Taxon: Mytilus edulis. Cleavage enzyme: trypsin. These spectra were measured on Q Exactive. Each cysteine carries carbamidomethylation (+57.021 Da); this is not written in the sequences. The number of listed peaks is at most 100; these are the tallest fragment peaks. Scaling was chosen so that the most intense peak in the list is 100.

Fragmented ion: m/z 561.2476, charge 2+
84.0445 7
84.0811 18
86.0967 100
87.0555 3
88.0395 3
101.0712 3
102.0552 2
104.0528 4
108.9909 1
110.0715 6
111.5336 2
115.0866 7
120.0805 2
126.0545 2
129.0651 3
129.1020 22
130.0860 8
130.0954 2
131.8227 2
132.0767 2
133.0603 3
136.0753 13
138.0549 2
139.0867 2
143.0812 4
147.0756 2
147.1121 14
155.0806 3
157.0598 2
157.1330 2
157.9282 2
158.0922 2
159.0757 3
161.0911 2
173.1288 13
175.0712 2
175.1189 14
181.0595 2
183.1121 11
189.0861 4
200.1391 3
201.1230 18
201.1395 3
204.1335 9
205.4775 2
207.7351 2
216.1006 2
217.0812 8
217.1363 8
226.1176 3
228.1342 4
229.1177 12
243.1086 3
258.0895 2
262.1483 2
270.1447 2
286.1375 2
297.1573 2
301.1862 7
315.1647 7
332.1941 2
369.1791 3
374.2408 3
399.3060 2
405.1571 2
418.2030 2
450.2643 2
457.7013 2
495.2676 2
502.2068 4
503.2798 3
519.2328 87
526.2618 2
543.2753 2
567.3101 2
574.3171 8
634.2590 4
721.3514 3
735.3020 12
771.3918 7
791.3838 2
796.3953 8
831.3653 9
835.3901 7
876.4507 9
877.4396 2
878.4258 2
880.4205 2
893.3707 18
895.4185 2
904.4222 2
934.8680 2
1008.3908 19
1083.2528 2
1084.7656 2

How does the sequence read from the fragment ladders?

In neutral form, the 2+ precursor at m/z 561.2476 has a mass of 1120.481 Da.

The y series is read from the C-terminus and starts from water plus a proton (19.018):
y1 175.1189: +156.1011 = R
y2 262.1483: +87.0294 = S
y4 519.2328: +257.0845 = a gap that could be C(+57.02) + P, or E + Q
y5 634.2590: +115.0262 = D
y6 735.3020: +101.0430 = T
y8 893.3707: +158.0687 = a gap that could be A + S, or G + T
y9 1008.3908: +115.0201 = D
What is left from the last y ion to MH+: 113.10 = L/I

In the b series, reading runs from the N-terminus and begins at a proton (1.007):
b2 229.1177: +228.1104 = a gap that could be D + L/I, or E + V, or M + P
b3 286.1375: +57.0198 = G

From b 286.1375, y 735.3020 and the neutral mass: 101.06 = T

Result: LDGTTD[257.0845 Da]SR, incomplete where a mass is shown. L is written for L/I.

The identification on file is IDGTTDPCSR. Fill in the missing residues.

- PC(+57.02): calculated 257.083, observed 257.0845
The whole peptide comes to 1120.482 Da, against 1120.481 measured.

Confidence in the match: 0.99
Peak identities: {"imm. L/I": 86.0967, "imm. D": 88.0395, "y1-NH3": 158.0922, "internal GT": 159.0757, "y1": 175.1189, "internal TD-CO": 189.0861, "a2": 201.1230, "internal TD": 217.0812, "b2": 229.1177, "internal PC": 258.0895, "y2": 262.1483, "b3": 286.1375, "b4-H2O": 369.1791, "y3-NH3": 405.1571, "y4-NH3": 502.2068, "y4": 519.2328, "y5": 634.2590, "y6": 735.3020, "y8": 893.3707, "y9": 1008.3908}